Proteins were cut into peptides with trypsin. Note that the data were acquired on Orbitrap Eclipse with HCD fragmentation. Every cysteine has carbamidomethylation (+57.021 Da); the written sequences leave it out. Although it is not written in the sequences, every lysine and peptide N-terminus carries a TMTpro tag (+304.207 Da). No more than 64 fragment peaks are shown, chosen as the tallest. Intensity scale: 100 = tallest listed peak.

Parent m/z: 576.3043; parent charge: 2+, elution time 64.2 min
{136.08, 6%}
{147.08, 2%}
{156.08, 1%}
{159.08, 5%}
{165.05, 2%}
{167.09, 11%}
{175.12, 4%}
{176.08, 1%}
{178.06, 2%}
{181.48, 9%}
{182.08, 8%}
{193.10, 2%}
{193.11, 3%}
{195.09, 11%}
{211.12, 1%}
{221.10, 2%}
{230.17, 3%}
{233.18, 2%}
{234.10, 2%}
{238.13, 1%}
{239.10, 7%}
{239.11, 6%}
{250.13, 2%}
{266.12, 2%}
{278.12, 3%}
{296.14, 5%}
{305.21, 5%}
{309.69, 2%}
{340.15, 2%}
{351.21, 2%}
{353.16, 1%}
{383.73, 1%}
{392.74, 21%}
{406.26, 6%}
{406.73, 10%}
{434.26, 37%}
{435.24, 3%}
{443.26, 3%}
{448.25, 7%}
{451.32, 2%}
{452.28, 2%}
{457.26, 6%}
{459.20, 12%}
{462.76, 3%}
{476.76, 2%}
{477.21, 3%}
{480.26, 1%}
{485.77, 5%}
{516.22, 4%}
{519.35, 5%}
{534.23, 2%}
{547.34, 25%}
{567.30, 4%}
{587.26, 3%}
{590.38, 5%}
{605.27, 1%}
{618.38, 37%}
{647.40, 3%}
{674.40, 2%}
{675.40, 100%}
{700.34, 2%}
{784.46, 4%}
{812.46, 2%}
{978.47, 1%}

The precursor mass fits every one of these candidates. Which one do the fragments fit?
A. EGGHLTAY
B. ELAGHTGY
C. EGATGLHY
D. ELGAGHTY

B

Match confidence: 0.99
Peak labels:
Imm-Y 136.08
internal TG 159.08
internal GH-CO 167.09
y1 182.08
internal GH 195.09
internal HT-CO 211.12
internal HT-H2O 221.10
y2 239.10
internal HT 239.11
internal AGH 266.12
internal GHT-H2O 278.12
internal GHT 296.14
intact tag 305.21
y3 340.15
internal GHTG 353.16
a1 406.26
b5++ 406.73
b1 434.26
b6-H2O++ 448.25
b6++ 457.26
y4-H2O 459.20
b7-H2O++ 476.76
y4 477.21
b7++ 485.77
y5-H2O 516.22
a2 519.35
y5 534.23
b2 547.34
prec-H2O++ 567.30
y6-H2O 587.26
a3 590.38
y6 605.27
b3 618.38
a4 647.40
b4 675.40
y7-H2O 700.34
a5 784.46
b5 812.46